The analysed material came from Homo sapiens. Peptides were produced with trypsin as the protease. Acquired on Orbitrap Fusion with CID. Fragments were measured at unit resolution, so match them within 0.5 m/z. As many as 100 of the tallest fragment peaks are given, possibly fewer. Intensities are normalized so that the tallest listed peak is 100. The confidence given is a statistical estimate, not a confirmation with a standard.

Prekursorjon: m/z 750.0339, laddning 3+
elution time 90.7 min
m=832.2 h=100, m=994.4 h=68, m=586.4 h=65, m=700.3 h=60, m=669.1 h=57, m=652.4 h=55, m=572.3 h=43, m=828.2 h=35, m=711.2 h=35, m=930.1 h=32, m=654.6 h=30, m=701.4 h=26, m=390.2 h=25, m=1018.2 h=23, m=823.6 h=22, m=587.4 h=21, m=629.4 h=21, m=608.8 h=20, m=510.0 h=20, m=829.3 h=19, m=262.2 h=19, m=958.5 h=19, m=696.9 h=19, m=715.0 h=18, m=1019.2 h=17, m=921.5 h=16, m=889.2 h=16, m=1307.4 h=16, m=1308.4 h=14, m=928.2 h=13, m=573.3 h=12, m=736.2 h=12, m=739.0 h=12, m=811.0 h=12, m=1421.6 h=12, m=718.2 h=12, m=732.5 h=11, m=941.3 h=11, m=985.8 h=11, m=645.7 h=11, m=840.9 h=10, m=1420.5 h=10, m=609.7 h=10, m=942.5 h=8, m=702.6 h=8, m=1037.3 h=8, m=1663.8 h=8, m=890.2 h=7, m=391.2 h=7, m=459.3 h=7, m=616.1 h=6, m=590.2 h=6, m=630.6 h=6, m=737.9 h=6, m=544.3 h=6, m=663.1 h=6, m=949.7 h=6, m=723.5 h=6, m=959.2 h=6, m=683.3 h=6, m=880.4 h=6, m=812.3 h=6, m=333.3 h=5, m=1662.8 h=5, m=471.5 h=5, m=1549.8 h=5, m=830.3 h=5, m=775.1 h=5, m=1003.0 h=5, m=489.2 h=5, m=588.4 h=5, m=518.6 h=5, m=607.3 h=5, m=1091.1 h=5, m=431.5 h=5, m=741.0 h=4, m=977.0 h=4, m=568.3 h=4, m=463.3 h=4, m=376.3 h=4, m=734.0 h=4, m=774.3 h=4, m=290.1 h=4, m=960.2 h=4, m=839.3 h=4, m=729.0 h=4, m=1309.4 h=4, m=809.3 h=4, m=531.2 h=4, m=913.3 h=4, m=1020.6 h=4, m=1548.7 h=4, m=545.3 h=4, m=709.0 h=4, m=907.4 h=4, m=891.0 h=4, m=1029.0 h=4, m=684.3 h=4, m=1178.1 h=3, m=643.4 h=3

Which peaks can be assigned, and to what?
262.2 y(2) | 333.3 y(3) | 390.2 y(4) | 489.2 y(5) | 586.4 y(6) | 700.3 y(7) | 828.2 y(8) | 471.5 y(9) 2+ | 459.3 b(2) | 572.3 b(3) | 629.4 b(4) | 510.0 b(7) 2+ | 654.6 b(9) 2+ | 1420.5 b(10) | 711.2 b(10) 2+ | 1548.7 b(11) | 1662.8 b(12) | 832.2 b(12) 2+ | 930.1 b(14) 2+ | 958.5 b(15) 2+ | 994.4 b(16) 2+ | 568.3 y(6)-H2O | 544.3 a(3) | 391.2 y(4) 13C | 573.3 b(3) 13C | 587.4 y(6) 13C | 630.6 b(4) 13C | 701.4 y(7) 13C | 829.3 y(8) 13C

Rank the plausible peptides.
(tmt)-NDIGPYEC(cam)EIQNPVGASR [99%]